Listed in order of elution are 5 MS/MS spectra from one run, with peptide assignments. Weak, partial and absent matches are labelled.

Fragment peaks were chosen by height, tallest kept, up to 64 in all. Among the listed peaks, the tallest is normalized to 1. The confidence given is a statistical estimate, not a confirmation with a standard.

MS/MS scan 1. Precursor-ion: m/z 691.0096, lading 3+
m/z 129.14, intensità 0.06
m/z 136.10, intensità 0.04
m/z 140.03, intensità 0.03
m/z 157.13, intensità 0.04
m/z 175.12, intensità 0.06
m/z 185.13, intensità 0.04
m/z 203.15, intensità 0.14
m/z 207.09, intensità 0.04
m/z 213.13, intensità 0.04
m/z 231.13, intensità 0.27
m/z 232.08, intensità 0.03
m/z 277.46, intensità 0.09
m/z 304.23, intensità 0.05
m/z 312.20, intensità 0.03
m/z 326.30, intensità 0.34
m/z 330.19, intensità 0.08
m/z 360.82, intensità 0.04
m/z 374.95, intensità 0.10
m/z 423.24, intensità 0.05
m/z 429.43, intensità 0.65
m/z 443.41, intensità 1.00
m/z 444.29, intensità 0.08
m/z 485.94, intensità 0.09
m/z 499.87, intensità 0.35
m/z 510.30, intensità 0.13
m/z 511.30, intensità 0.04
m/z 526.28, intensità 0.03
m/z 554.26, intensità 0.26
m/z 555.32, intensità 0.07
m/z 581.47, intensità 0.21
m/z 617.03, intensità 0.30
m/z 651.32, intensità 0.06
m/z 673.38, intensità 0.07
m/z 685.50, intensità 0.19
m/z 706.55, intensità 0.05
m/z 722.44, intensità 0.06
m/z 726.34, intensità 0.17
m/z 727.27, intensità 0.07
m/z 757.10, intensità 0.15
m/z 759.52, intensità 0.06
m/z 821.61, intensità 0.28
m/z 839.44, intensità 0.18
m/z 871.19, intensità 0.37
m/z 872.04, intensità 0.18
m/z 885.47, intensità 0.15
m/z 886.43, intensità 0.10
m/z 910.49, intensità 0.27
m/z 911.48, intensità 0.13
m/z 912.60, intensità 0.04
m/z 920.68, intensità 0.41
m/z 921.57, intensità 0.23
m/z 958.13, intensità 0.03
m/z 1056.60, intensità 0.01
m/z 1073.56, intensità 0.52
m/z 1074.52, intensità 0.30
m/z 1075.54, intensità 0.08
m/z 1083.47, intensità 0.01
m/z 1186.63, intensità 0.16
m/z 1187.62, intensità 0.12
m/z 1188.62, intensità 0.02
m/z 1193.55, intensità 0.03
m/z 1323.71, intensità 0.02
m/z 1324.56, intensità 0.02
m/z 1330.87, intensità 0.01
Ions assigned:
y1 +R	175.12
y4 +TAY	510.30
y6 +TD	726.34
y7 +I	839.44
y8 +A	910.49
y9 +Y	1073.56
y10 +I	1186.63
y11 +H	1323.71
y13++ +PP	759.52
y16++ +HEM	958.13
b3 +RHE	423.24
b4 +M	554.26
b5 +P	651.32
b5++	326.30
b6++ +P	374.95
b7 +H	885.47
b7++	443.41
b8++ +I	499.87
b9++ +Y	581.47
b10++ +A	617.03
b11++ +I	673.38
y1-H2O	157.13
a1	129.14
a4	526.28
Imm-Y	136.10
y4 isotope	511.30
b4 isotope	555.32
y6 isotope	727.27
b7 isotope	886.43
y8 isotope	911.48
y9 isotope	1074.52
y10 isotope	1187.62
First choice: RHEMPPHIYAITDTAYR
Reliability: 0.90
Modified residues: none; Mass error: -1.7 ppm; Bonds covered: 12 of 16; Measured neutral mass: 2070.007 Da

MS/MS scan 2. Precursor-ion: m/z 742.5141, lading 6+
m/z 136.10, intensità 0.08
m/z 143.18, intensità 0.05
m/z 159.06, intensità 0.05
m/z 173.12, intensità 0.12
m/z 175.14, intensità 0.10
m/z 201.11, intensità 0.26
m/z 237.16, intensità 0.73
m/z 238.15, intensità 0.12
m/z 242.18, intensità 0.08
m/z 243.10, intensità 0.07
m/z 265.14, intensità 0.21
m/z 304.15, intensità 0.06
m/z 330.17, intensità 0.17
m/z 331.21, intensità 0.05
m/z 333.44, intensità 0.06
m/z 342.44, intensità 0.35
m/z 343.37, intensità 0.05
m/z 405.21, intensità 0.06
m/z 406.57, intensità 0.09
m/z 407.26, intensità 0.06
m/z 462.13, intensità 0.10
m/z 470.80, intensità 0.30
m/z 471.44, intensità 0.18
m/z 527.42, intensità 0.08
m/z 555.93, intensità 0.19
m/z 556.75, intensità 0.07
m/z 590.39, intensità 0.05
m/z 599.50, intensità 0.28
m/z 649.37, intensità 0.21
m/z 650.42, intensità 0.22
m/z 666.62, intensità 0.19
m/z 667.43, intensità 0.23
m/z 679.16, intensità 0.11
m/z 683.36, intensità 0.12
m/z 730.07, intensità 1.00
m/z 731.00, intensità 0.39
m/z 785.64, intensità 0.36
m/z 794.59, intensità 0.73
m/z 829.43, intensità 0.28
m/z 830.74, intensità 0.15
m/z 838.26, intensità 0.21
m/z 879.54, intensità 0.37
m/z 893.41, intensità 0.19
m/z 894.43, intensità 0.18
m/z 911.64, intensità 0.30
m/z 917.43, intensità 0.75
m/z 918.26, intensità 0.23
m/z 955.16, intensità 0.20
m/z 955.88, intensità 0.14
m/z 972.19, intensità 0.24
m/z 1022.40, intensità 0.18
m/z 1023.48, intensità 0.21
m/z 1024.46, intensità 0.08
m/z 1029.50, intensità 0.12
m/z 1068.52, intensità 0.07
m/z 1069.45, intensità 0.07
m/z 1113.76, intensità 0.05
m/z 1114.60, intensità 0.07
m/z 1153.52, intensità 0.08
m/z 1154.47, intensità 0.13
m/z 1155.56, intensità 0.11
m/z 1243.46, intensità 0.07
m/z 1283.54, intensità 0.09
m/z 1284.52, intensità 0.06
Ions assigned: -
First choice: unknown
Measured neutral mass: 4449.041 Da

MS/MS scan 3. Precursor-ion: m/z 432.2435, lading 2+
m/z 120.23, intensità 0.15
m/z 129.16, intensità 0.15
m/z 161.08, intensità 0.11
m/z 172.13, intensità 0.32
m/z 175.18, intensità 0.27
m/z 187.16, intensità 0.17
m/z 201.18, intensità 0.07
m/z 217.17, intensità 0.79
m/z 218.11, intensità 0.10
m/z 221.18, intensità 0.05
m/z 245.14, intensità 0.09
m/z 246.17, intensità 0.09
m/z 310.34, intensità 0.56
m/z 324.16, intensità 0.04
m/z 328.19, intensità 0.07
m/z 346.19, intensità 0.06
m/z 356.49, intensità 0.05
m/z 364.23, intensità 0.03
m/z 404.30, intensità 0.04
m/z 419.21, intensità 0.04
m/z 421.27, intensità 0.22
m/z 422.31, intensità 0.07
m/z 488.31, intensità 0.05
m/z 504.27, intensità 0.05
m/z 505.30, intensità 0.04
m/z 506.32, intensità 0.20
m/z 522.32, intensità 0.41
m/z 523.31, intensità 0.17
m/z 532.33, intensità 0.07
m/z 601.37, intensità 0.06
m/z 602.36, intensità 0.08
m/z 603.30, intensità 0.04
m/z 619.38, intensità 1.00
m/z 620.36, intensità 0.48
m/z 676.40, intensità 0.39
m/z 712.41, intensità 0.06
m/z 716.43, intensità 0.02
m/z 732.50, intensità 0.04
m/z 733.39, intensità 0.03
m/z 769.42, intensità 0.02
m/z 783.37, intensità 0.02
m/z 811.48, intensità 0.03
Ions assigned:
y1 +R	175.18
y3 +FV	421.27
y4 +T	522.32
y5 +P	619.38
y5++	310.34
y6 +L	732.50
b2 +ML	245.14
y3-NH3	404.30
y4-H2O	504.27
y5-H2O	601.37
y5-NH3	602.36
b3-H2O	324.16
a2	217.17
Imm-F	120.23
y3 isotope	422.31
y4 isotope	523.31
y5-NH3 isotope	603.30
y5 isotope	620.36
First choice: MLPTFVR
Reliability: 0.95
Modified residues: none; Mass error: -1.2 ppm; Bonds covered: 5 of 6; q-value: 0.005; Measured neutral mass: 862.472 Da

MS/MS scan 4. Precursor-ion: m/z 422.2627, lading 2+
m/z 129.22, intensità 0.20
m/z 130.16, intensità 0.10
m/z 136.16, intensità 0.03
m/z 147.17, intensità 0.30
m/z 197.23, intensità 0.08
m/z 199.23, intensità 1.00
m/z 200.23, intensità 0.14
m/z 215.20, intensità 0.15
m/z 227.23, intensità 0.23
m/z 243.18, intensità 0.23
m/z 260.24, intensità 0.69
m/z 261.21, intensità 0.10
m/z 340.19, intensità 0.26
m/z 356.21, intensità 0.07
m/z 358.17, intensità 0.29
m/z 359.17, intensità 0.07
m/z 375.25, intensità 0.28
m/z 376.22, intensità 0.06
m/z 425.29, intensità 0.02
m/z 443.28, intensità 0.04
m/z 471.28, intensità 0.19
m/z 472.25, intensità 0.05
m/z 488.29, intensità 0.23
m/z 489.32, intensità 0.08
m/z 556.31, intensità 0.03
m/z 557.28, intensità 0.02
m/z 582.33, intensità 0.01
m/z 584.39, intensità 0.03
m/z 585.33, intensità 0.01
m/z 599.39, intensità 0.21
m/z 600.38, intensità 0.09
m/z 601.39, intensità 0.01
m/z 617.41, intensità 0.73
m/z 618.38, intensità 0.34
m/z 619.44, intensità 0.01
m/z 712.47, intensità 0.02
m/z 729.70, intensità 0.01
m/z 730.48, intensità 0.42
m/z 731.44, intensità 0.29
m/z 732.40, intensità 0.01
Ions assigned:
y1 +K	147.17
y2 +L	260.24
y3 +D	375.25
y4 +I	488.29
y5 +E	617.41
y6 +L	730.48
b2 +LL	227.23
b3 +E	356.21
b5 +ID	584.39
y1-H2O	129.22
y2-NH3	243.18
y3-NH3	358.17
y4-NH3	471.28
y5-H2O	599.39
y6-H2O	712.47
a2	199.23
a5	556.31
y3-NH3 isotope	359.17
y3 isotope	376.22
y4-NH3 isotope	472.25
y4 isotope	489.32
b5 isotope	585.33
y5 isotope	618.38
First choice: LLEIDLK
Reliability: 0.98
Modified residues: none; Mass error: -0.6 ppm; Bonds covered: 6 of 6; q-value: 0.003; Measured neutral mass: 842.511 Da

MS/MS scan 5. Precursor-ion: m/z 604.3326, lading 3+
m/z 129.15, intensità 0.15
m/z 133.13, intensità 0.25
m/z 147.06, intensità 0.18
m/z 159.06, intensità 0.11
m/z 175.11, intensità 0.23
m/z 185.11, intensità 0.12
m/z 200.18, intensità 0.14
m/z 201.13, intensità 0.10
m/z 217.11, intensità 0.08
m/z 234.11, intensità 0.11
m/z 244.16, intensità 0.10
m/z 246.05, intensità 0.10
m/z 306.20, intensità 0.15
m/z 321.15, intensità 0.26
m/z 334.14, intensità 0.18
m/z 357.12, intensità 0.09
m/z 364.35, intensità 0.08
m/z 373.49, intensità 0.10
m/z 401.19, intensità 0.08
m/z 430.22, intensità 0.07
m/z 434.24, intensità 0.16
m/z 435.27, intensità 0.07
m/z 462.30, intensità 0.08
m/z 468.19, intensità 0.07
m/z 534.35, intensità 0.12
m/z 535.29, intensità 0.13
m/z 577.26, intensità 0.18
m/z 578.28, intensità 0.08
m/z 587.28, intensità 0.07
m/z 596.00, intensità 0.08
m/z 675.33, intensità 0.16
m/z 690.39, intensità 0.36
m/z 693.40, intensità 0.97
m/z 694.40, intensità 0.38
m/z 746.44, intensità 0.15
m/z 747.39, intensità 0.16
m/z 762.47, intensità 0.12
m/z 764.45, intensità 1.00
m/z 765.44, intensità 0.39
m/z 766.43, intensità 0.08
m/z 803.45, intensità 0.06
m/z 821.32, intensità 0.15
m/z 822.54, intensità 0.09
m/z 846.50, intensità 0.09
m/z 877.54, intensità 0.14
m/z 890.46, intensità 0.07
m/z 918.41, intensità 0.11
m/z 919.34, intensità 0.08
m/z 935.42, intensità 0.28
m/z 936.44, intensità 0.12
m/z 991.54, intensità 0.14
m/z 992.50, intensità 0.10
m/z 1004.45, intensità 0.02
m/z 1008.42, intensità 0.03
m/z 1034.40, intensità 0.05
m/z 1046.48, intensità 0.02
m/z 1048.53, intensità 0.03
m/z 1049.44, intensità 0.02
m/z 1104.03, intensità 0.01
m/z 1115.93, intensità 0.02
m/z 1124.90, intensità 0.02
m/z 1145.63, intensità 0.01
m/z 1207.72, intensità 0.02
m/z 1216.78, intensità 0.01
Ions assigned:
y1 +R	175.11
y3 +II	401.19
y6 +LEC	746.44
y7 +M	877.54
y8 +M	1008.42
b5	675.33
b6 +Q	803.45
b7++ +M	468.19
b12++	762.47
y7-H2O++	430.22
b8-NH3	1048.53
b8-NH3 isotope	1049.44
First choice: VRKYKQMMLECIIR
Reliability: 0.50
Measured neutral mass: 1809.976 Da

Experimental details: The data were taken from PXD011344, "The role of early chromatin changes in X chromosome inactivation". The sample was taken from Mus musculus. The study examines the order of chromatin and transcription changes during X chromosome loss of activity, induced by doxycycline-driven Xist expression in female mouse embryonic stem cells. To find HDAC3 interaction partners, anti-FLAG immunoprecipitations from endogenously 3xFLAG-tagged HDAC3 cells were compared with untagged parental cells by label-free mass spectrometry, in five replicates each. Conditions of this sample: strain: TX1072 female embryonic stem cell line or derived clone; material: embryonic stem cell nuclear extract; extract: anti-FLAG immunoprecipitation, on-bead digest. Enzyme: trypsin. Which instrument and fragmentation? Orbitrap Fusion and HCD. Expect fragment mass errors of up to 0.5 m/z.